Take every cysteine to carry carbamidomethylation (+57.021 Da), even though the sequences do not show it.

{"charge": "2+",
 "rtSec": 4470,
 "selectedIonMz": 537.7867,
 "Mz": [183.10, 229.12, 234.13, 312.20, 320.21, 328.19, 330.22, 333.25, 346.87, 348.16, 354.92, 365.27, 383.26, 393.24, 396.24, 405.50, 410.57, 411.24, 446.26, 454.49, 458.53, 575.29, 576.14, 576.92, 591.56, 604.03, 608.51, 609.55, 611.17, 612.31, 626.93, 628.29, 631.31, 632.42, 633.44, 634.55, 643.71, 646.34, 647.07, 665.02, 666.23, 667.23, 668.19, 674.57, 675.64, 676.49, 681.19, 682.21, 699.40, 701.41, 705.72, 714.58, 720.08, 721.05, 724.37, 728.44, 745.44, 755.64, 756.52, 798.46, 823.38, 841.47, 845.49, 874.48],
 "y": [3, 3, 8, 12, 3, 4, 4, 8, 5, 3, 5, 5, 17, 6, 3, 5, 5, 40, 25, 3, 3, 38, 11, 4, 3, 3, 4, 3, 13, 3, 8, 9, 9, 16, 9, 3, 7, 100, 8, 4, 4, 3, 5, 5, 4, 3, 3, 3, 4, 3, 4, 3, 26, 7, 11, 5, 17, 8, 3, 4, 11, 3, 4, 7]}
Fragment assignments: 234.13 [y2 +SK], 333.25 [y3 +V], 446.26 [y4 +L], 575.29 [y5 +E], 646.34 [y6 +A], 745.44 [y7 +V], 874.48 [y8 +E], 330.22 [b3 +EAE], 841.47 [b8], 628.29 [y6-H2O], 728.44 [y7-NH3], 183.10 [b2-H2O], 312.20 [b3-H2O], 411.24 [b4-H2O], 611.17 [b6-H2O], 724.37 [b7-H2O], 823.38 [b8-H2O], 576.14 [y5 isotope], 612.31 [b6-H2O isotope]
Interpretation: EAEVAELVSK
Certainty: very high
Elemental formula: C46H79N11O18 | Bonds covered: 7 of 9 | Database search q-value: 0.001 | Neutral mass: 1073.559 Da | Residues whose order the peaks leave open: E1-A2, S9-K10

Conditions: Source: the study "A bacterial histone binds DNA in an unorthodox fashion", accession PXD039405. Conditions of this sample: organism: Bdellovibrio bacteriovorus; material: cells; extract: sucrose gradient top fraction (soluble cytosolic proteins); method: LTQ Orbitrap Velos, CID, 120 min stepped gradient. The protein sample was treated with trypsin for digestion. Dissociation method: CID. Fragment masses are of low resolution, good to about 0.5 m/z.